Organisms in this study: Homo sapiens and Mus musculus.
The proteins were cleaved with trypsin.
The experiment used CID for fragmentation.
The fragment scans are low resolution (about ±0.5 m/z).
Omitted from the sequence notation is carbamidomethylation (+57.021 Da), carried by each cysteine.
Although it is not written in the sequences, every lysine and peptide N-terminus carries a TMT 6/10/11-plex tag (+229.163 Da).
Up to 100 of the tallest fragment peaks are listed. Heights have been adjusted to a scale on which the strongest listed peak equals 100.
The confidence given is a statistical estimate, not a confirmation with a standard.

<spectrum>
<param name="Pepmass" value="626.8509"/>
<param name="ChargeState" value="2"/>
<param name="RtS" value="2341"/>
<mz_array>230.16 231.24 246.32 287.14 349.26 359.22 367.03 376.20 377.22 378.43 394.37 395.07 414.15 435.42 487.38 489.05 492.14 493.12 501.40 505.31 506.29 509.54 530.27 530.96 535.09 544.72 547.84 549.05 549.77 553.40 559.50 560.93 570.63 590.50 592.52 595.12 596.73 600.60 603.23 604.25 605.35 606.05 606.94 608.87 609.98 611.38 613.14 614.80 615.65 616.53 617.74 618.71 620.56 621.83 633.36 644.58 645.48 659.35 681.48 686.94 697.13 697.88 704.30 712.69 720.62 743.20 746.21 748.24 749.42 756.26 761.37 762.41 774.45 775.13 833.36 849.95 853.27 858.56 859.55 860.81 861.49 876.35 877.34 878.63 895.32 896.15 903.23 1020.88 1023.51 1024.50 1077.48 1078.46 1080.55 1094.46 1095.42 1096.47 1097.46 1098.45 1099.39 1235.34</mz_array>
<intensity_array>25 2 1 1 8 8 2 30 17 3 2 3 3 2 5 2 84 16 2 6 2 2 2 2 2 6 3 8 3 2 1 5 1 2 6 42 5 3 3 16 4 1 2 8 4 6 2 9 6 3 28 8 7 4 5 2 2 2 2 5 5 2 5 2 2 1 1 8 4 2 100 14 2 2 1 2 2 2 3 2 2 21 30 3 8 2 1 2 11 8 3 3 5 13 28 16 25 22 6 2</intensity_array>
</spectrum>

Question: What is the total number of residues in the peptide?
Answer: It contains 7 residues.

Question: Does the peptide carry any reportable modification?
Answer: The answer is no.

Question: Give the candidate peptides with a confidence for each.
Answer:
#1 FDGAQEK | 0.99

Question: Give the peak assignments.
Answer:
| m/z | ion |
|---|---|
| 349.26 | a1 |
| 359.22 | y1-NH3 |
| 376.20 | y1 |
| 492.14 | b2 |
| 493.12 | b2 13C |
| 505.31 | y2 |
| 506.29 | y2 13C |
| 617.74 | p-H2O^2 |
| 633.36 | y3 |
| 704.30 | y4 |
| 748.24 | b5 |
| 749.42 | b5 13C |
| 761.37 | y5 |
| 762.41 | y5 13C |
| 876.35 | y6 |
| 877.34 | b6 |

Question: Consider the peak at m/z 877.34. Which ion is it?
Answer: The ion b6 gives the peak at m/z 877.34; it corresponds to the first 6 residues (FDGAQE), charge 1+.

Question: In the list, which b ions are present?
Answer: b2, b5 and b6.

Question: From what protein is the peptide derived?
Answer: Protein unc-13 homolog A (UNC13A, Q9UPW8, Homo sapiens), residues 13 to 19; number of other genes with the same peptide: 1.

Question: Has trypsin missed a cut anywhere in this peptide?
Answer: Zero.